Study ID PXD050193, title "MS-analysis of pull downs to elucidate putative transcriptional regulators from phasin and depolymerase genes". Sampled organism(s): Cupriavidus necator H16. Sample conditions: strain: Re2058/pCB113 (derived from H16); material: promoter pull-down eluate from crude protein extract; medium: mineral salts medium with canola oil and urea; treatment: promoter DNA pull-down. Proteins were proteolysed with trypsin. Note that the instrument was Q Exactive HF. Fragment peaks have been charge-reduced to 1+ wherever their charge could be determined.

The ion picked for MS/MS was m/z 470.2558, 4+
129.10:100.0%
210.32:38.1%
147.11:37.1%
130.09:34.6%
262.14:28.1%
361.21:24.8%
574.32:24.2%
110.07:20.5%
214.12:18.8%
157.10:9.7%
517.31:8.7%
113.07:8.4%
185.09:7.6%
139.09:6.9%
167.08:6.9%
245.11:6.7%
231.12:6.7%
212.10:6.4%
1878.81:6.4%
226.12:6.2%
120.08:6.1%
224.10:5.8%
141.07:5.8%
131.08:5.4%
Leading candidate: KHARPNPMLGTTGGVVDK (prob. 90%)
Modifications: none
Calculated monoisotopic mass: 1876.9942 Da
Share of listed intensity explained: 76%
Source protein: Large ribosomal subunit protein uL24 (rplX, Q0K630)
Residues: 42-59
Order not fixed by the main ion series: K1-A3, R4-T12, G14-V15
Annotation: 110.07 -> H immonium; 113.07 -> b3+++; 129.10 -> y1-H2O; 130.09 -> y1-NH3; 147.11 -> y1; 157.10 -> internal GV; 212.10 -> internal PN; 214.12 -> internal GGV; 245.11 -> y2-NH3; 262.14 -> y2; 361.21 -> y3; 517.31 -> y5; 574.32 -> y6